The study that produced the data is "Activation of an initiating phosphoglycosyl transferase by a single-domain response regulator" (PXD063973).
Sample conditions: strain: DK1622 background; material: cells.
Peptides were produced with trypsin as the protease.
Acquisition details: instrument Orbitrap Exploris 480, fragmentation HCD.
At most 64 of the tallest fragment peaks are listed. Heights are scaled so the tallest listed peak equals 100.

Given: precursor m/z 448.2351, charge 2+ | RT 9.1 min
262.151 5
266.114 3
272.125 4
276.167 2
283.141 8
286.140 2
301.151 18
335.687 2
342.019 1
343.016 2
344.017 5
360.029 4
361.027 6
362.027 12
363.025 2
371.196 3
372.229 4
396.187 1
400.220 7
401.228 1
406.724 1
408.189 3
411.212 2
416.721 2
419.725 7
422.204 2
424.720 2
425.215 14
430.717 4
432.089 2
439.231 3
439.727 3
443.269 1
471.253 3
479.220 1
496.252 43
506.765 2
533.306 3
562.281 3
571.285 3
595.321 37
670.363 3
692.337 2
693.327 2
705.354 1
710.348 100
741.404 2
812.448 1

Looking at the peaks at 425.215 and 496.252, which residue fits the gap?
It works out to 71.037, which fits alanine (A) (residue mass 71.037).

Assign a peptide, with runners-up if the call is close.
GKDVAYSR - 99%

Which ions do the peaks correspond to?
262.151 [y2], 425.215 [y3], 496.252 [y4], 595.321 [y5], 710.348 [y6], 419.725 [y7^2+], 301.151 [b3], 400.220 [b4], 471.253 [b5], 408.189 [y3-NH3], 479.220 [y4-NH3], 692.337 [y6-H2O], 693.327 [y6-NH3], 411.212 [y7-NH3^2+], 283.141 [b3-H2O], 439.231 [prec-H2O^2+], 439.727 [prec-NH3^2+], 286.140 [int. DVA]